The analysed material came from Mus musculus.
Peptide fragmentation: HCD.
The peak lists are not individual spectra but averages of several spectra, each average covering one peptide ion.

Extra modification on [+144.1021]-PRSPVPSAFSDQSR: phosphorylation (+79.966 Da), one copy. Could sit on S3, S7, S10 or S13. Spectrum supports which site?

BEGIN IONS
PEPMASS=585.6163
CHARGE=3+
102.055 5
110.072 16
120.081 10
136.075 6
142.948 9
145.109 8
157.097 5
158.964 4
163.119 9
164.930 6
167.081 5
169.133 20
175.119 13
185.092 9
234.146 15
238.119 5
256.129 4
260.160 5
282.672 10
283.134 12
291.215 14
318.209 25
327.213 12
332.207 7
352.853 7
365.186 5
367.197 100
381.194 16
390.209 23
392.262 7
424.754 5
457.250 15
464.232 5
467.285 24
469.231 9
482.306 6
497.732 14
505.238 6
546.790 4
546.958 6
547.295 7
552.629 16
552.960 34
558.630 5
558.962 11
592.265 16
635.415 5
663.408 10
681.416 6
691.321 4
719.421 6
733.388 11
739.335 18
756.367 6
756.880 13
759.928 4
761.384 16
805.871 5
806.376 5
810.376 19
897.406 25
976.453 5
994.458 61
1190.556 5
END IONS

S3 is the site: [+144.1021]-PRS[+79.9663]PVPSAFSDQSR. b5²⁺ at 381.194, y8 at 897.406 and y9 at 994.458 can be matched with the modification on S3, but not with it on S7. A modification at S3 accounts for y7 at 810.376, y8 at 897.406 and y9 at 994.458, whereas one at S10 does not. There is a fit between y3 at 390.209, y8 at 897.406 and y9 at 994.458 and S3, and none between y3 at 390.209, y8 at 897.406 and y9 at 994.458 and S13.

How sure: 99%
Ion assignments: 120.08: F immonium; 145.11: intact tag; 157.10: internal PS-CO; 167.08: internal PS-H2O; 175.12: y1; 185.09: internal PS; 234.15: b3-H3PO4²⁺; 238.12: internal PSA-H2O; 256.13: internal PSA; 282.67: b4-H3PO4²⁺; 283.13: b3²⁺; 332.21: b5-H3PO4²⁺; 381.19: b5²⁺; 390.21: y3; 464.23: b7-H2O²⁺; 467.29: b3-H3PO4; 497.73: y9²⁺; 505.24: y4; 552.96: precursor-H3PO4³⁺; 592.27: y5; 663.41: b5-H3PO4; 733.39: a5; 739.34: y6; 761.38: b5; 810.38: y7; 897.41: y8; 976.45: y9-H2O; 994.46: y9